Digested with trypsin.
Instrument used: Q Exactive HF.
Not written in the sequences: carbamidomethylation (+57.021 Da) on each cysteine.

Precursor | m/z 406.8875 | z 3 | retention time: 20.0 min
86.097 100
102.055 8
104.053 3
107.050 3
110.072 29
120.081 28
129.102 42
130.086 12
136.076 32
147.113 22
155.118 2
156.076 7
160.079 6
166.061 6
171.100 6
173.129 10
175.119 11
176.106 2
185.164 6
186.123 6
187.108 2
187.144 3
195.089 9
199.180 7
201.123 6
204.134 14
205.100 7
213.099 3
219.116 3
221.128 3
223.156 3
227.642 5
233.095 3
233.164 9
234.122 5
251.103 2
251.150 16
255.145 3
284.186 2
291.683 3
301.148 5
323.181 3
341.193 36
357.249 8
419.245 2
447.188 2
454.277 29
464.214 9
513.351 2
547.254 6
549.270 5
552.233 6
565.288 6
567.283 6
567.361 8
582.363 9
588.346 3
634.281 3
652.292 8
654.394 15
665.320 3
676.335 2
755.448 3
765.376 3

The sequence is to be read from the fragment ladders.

Precursor at m/z 406.8875 and 3+, hence neutral mass 1217.641 Da.

For the y series, read from the C-terminus and start from water plus a proton (19.018):
y1 147.113: +128.095 = K
y2 204.134: +57.021 = G
y3 341.193: +137.059 = H
y4 454.277: +113.084 = L/I
y5 567.361: +113.084 = L/I
y6 654.394: +87.033 = S
Difference between MH+ and the last y ion: 564.25 = a gap, not read here

Reading the b ions from the N-terminus, with a proton (1.007) as the start:
b2 186.123: +185.116 = a gap that could be G + K
b3 301.148: +115.025 = D
b4 464.214: +163.066 = Y
b6 652.292: +188.078 = a gap that could be G + M, or S + T
b7 765.376: +113.084 = L/I

b 464.214 plus y 654.394 differs from the neutral mass plus two protons by 101.05 = T

Putting the steps together: [185.116 Da]DYTSLLHGK. This is not a full sequence. Leu and Ile weigh the same, so both are written L.

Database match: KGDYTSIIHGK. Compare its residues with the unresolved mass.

Gap 185.116 -> KG (185.116)
The whole peptide comes to 1217.640 Da, against 1217.641 measured.

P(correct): 0.99
Explained peaks: immonium L/I = 86.10; y(1)-H2O = 129.10; y(3) = 341.19; immonium Y = 136.08; y(4) = 454.28; immonium H = 110.07; y(1) = 147.11; int IH = 251.15; y(6) = 654.39; y(2) = 204.13; y(1)-NH3 = 130.09; int SI-CO = 173.13; int HG = 195.09; b(4) = 464.21; y(5) = 567.36; b(6) = 652.29; b(2) = 186.12; y(3)^2 = 171.10; int SI = 201.12; b(5)-H2O = 547.25; y(4)^2 = 227.64; b(3) = 301.15; y(3)-H2O = 323.18; b(6)-H2O = 634.28; b(7) = 765.38; int IH-CO = 223.16; y(5)^2 = 284.19; y(2)-NH3 = 187.11; b(4)-NH3 = 447.19